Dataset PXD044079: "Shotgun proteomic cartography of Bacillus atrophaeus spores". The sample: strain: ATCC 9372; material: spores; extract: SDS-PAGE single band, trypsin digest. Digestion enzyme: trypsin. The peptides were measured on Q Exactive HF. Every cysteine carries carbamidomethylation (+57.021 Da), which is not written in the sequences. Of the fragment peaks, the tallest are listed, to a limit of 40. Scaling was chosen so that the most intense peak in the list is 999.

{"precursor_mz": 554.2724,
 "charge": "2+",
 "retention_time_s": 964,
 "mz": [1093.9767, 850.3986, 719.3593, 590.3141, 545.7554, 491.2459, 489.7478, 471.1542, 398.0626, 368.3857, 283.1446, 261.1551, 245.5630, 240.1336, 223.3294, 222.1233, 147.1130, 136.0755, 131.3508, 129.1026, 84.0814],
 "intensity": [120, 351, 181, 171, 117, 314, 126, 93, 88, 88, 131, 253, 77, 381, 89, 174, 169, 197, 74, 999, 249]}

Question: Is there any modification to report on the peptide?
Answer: No modification to report.

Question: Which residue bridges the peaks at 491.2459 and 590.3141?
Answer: That is a gap of 99.0682, so it matches valine (V) (residue mass 99.0684).

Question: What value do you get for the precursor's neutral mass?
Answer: The calculation (m/z − 1.00728) × 2 returns 1106.530 Da.

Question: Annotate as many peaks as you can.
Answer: 147.1130 [y1] | 261.1551 [y2] | 491.2459 [y4] | 590.3141 [y5] | 719.3593 [y6] | 850.3986 [y7] | 489.7478 [y8^2] | 129.1026 [y1-H2O] | 240.1336 [b2-H2O] | 545.7554 [p-NH3^2] | 84.0814 [imm. K-NH3]

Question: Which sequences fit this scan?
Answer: EKMEVTENK - 0.99